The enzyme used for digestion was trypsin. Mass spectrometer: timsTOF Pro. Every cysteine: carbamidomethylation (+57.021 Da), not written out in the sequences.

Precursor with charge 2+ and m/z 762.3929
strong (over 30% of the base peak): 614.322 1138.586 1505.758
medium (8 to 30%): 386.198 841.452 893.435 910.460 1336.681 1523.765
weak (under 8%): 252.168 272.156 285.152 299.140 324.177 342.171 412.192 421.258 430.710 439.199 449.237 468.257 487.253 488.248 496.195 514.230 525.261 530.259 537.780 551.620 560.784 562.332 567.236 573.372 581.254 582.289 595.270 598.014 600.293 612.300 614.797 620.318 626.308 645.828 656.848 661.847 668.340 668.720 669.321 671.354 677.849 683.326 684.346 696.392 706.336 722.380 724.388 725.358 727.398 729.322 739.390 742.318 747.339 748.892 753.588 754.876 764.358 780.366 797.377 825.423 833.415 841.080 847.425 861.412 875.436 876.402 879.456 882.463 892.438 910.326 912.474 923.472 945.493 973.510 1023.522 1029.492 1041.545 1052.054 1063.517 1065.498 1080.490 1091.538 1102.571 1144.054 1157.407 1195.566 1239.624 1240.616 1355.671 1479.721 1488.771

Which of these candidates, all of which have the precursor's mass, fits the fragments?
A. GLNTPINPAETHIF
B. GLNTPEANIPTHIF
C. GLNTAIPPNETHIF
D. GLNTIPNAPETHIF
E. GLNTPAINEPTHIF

B, which is GLNTPEANIPTHIF. b and y ions that find a matching peak: 6 for A, 12 for B, 5 for C, 5 for D and 8 for E.

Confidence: 0.99
Annotation: 614.32 is y5 | 727.40 is y6 | 841.45 is y7 | 912.47 is y8 | 1041.55 is y9 | 1138.59 is y10 | 1239.62 is y11 | 620.32 is y11++ | 285.15 is b3 | 386.20 is b4 | 612.30 is b6 | 683.33 is b7 | 797.38 is b8 | 910.46 is b9 | 1023.52 is y9-H2O | 560.78 is y10-H2O++ | 668.34 is y12-H2O++ | 725.36 is y13-NH3++ | 595.27 is b6-NH3 | 780.37 is b8-NH3 | 892.44 is b9-H2O | 893.44 is b9-NH3 | 1091.54 is b11-NH3 | 614.80 is b12-NH3++ | 671.35 is b13-NH3++ | 882.46 is a9 | 525.26 is internal PEANI